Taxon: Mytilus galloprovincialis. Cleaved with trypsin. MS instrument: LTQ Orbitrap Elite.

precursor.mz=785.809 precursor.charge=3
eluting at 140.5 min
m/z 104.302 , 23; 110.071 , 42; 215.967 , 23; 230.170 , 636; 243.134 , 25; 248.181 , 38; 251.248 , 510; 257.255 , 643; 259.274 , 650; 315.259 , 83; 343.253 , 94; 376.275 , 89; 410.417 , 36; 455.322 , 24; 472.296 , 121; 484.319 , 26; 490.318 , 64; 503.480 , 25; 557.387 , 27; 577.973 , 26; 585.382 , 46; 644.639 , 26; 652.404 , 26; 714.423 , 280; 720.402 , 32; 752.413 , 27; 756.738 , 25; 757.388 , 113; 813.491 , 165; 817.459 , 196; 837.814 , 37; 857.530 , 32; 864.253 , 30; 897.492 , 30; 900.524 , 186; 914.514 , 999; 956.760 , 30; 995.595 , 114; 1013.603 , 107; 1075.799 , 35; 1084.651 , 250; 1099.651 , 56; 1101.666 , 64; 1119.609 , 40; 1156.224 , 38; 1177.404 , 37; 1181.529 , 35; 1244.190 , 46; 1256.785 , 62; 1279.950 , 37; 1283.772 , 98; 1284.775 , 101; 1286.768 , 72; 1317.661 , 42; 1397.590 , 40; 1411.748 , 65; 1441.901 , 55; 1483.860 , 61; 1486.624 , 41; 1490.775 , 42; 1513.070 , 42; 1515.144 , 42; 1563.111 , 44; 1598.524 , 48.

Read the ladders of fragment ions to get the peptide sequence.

For the precursor at m/z 785.809 in charge state 3+, the neutral mass is 2354.405 Da.

The y-ion series, read from the C-terminus, with a start of 19.018 (water plus a proton):
y1 376.275: +357.257 = K(+229.16)
y2 490.318: +114.043 = N
y4 720.402: +230.084 = a mass that would fit E + T
y5 817.459: +97.057 = P
y6 914.514: +97.055 = P
Delta mass, final y ion to intact peptide (MH+): 1440.90 = residues left unassigned

From a start of one proton (1.007), the b ions read from the N-terminal end:
b1 343.253: +342.246 = L/I with the terminal +229.16
b2 472.296: +129.043 = E
b3 585.382: +113.086 = L/I
b4 714.423: +129.041 = E
b5 813.491: +99.068 = V
b6 900.524: +87.033 = S
b7 1013.603: +113.079 = L/I
b8 1084.651: +71.048 = A
b9 1441.901: +357.250 = K(+229.16)

What the steps support is (tmt)-LELEVSLAK(tmt)PP{230.084}NK(tmt); they leave the rest open. Any L could be I.

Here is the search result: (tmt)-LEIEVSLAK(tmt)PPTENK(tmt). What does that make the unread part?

The gap of 230.084 is TE, calculated 230.090.
Its calculated mass is 2354.403 Da, and the precursor gives 2354.405.

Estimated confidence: 99%
Annotated peaks: y1 = 376.275; y2 = 490.318; y4 = 720.402; y5 = 817.459; y6 = 914.514; b1 = 343.253; b2 = 472.296; b3 = 585.382; b4 = 714.423; b5 = 813.491; b6 = 900.524; b7 = 1013.603; b8 = 1084.651; b9 = 1441.901; y6-NH3 = 897.492; b7-H2O = 995.595; a1 = 315.259; a3 = 557.387; internal EI = 243.134; cleaved tag = 230.170